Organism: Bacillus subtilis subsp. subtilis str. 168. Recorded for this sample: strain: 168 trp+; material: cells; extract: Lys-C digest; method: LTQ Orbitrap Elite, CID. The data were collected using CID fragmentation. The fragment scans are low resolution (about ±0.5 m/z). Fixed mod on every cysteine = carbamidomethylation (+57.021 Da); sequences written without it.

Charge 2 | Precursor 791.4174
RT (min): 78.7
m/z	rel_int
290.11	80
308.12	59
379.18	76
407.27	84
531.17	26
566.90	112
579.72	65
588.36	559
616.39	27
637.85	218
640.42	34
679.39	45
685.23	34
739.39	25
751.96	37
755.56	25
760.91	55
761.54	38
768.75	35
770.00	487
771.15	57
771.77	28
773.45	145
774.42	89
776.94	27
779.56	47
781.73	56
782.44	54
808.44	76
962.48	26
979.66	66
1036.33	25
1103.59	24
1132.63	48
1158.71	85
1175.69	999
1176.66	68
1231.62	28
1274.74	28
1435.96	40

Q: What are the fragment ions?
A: 679.39 [y6] | 808.44 [y7 +E] | 979.66 [y8 +K(carb)] | 1175.69 [y10 +PV] | 588.36 [y10^2] | 1274.74 [y11 +V] | 637.85 [y11^2] | 308.12 [b3 +GSY] | 407.27 [b4 +V] | 1103.59 [b10] | 1231.62 [b11 +Q] | 616.39 [b11^2] | 962.48 [y8-17] | 1158.71 [y10-17] | 290.11 [b3-18] | 379.18 [a4] | 782.44 [precursor-18^2] | 1176.66 [y10+i]

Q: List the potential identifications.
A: GSYVPVK(carb)ETVQGFK
Conf.: fairly high, 90%